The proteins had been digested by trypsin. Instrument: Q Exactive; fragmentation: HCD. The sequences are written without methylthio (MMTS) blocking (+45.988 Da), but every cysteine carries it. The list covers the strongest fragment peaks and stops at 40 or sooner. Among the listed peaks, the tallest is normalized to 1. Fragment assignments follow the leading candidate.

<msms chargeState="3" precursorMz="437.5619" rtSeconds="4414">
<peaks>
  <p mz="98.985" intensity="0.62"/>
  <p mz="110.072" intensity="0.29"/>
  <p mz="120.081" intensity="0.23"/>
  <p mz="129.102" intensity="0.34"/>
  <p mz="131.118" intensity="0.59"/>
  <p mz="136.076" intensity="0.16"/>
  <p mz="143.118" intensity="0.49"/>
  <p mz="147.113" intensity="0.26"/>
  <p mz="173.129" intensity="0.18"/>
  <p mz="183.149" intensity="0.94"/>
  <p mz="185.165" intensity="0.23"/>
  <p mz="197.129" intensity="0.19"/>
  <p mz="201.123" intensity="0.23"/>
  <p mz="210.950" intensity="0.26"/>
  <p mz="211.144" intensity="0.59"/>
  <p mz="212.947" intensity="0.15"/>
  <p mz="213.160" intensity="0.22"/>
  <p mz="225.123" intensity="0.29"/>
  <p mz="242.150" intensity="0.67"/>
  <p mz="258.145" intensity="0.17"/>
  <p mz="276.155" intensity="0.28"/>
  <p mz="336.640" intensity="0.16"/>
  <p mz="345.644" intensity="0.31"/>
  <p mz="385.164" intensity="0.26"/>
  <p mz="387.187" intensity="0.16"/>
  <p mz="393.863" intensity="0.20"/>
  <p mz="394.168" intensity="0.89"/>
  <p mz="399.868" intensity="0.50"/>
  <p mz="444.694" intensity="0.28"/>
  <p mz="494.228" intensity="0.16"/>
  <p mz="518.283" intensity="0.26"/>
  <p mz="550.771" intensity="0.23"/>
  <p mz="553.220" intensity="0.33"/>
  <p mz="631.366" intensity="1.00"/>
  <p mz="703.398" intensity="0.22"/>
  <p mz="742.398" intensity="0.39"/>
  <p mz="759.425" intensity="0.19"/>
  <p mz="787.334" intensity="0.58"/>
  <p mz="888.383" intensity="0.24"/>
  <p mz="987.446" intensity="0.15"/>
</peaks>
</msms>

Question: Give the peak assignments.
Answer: [(110.07, "immonium H"), (183.15, "a2"), (211.14, "b2"), (336.64, "y5-18^2"), (345.64, "y5^2"), (385.16, "y6-18^2"), (394.17, "y6^2"), (399.87, "y10^3"), (444.69, "y7^2"), (494.23, "y8^2"), (550.77, "y9^2"), (553.22, "y4"), (787.33, "y6"), (888.38, "y7"), (987.45, "y8")]

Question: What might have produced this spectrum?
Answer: LPLVTPHTQCR
How sure: 0.99
Other candidates: none found